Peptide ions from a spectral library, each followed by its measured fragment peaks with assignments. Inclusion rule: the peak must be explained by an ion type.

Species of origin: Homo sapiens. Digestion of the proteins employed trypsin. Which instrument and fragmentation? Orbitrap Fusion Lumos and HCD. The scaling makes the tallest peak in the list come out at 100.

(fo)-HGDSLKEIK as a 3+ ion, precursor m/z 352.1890
84.044 19 imm(E-18)
84.081 43 imm(K-17)
86.096 100 imm(L/I)
101.107 3 imm(K)
102.055 3 imm(E)
110.071 11 imm(H)
129.102 62 y1-18
130.086 35 y1-17
147.113 68 y1
166.061 4 b1
242.186 9 y2-18
243.171 2 y2-17
260.197 69 y2
338.110 4 b3
371.230 4 y3-18
407.132 5 b4-18
425.141 4 b4
Confidence in the match: probable, 90%